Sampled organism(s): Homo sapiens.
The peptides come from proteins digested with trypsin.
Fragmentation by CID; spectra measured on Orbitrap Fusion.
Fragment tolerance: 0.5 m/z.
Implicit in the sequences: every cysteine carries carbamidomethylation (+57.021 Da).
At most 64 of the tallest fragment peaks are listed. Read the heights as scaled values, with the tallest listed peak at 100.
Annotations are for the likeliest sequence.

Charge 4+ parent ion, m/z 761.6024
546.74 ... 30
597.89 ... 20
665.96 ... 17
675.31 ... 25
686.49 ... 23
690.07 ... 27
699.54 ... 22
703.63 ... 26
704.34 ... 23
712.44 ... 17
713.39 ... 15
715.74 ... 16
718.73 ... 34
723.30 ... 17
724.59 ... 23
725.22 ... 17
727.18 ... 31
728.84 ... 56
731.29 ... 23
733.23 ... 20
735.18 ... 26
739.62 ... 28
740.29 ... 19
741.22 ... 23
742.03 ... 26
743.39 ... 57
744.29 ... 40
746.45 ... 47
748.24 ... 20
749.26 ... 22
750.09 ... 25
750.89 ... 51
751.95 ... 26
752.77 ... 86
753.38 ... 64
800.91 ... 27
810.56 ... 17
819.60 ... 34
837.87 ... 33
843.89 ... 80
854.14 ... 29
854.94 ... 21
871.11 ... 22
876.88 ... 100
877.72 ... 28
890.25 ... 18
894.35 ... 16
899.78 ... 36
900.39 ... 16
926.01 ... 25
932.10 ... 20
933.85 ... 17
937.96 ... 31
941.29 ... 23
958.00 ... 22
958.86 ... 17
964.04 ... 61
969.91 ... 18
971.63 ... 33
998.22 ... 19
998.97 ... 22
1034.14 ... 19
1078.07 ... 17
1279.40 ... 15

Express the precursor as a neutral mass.
The calculation (m/z − 1.00728) × 4 returns 3042.380 Da.

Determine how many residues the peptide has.
The peptide is 25 residues long.

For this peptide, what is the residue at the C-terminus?
Lysine (K).

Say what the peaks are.
y(11)(2+) 686.49, y(12)(2+) 750.89, y(13)(2+) 819.60, y(13)(3+) 546.74, y(16)(2+) 998.97, y(17)(2+) 1034.14, y(18)(3+) 718.73, y(22)(3+) 899.78, y(23)(3+) 937.96, y(24)(3+) 971.63, b(6) 743.39, b(7) 890.25, b(21)(3+) 843.89, b(24)(3+) 964.04, b(6)-H2O 725.22, y(14)(2+) or b(22)(3+) 876.88

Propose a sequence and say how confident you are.
MTNHCVFSANEDHETIR[Label:13C(6)15N(4)]NYAQVFNK[Label:13C(6)15N(2)]
Conf.: 99%
Other contenders: -